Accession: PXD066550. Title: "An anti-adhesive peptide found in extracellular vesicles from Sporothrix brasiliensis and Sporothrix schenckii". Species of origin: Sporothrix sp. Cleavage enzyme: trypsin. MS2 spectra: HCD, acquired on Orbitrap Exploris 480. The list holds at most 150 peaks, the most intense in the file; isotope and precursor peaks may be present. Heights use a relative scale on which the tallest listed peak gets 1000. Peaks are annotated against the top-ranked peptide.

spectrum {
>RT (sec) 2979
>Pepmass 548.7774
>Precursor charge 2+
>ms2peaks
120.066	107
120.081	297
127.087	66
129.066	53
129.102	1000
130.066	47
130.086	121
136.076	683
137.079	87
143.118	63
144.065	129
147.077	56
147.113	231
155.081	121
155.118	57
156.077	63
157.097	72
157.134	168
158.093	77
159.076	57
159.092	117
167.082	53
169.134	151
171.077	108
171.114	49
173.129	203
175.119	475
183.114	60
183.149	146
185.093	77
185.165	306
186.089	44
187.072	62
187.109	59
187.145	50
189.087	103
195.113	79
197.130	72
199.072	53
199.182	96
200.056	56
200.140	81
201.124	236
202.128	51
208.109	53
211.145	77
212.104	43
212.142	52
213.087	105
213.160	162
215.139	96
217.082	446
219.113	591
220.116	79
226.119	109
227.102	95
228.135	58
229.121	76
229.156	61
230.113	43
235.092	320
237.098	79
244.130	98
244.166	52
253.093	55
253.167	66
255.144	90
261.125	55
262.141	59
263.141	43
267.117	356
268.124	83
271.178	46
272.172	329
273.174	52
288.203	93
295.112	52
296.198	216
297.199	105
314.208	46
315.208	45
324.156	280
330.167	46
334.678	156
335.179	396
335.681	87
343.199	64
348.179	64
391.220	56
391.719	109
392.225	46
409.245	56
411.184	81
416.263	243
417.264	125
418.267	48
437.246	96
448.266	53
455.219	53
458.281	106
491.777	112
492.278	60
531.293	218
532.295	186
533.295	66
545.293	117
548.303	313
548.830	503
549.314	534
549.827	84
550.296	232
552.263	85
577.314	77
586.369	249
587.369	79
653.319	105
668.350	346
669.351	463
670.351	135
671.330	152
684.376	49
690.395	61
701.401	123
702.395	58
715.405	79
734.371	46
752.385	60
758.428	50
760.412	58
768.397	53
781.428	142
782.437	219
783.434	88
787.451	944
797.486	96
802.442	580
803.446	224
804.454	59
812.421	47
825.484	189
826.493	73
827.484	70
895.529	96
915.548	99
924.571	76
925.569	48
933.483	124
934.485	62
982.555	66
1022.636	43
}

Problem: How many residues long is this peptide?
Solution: It contains 9 residues.

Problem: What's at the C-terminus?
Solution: Arginine, R.

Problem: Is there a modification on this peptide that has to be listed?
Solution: Modifications to report: none.

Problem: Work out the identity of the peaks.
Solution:
* 175.119 = y1 +R
* 288.203 = y2 +L
* 586.369 = y5 +GQL
* 701.401 = y6 +D
* 802.442 = y7 +T
* 933.483 = y8 +M
* 295.112 = b2 +YM
* 158.093 = y1-NH3
* 271.178 = y2-NH3
* 267.117 = a2
* 136.076 = immonium Y
* 137.079 = immonium Y M+1
* 587.369 = y5 M+1
* 803.446 = y7 M+1
* 804.454 = y7 M+2
* 934.485 = y8 M+1

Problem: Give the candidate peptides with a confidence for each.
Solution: YMTDGQLLR, 99%

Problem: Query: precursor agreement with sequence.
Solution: From the calculated m/z, 548.7764, an error of +1.8 ppm follows.

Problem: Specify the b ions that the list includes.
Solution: b2.

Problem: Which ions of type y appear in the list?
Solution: y1, y2, y5, y6, y7 and y8.